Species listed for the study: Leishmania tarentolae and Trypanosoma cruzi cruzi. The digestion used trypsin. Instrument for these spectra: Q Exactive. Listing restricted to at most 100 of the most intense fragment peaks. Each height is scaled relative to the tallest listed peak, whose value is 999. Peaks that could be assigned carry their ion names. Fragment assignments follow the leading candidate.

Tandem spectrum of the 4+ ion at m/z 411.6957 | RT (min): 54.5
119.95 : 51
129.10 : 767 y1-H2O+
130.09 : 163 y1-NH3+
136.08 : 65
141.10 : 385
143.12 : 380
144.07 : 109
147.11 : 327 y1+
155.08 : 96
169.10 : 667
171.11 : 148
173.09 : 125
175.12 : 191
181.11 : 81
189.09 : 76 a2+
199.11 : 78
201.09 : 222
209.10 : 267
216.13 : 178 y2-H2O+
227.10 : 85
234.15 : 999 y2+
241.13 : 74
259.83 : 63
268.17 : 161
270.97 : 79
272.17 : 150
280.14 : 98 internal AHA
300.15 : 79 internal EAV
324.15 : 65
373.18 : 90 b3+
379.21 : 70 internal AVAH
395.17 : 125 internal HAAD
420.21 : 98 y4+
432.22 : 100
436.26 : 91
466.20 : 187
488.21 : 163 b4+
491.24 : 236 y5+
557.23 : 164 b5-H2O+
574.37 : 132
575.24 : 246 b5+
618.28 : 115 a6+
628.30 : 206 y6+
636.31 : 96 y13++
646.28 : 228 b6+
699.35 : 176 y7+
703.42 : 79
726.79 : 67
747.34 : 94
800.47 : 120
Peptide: DTRDSAEAVAHAADSK
Confidence: firm, 99%
Modifications: none
Molecular formula: C65H106N22O28
Matched intensity: 52%
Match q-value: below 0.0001
Neutral mass: 1642.754 Da
Probably mixed in: PAVPAPESAIKR [z=3] - 169.10 b2+, 175.12 y1+, 268.17 b3+, 436.26 b5+, 574.37 y5+, 800.47 y7+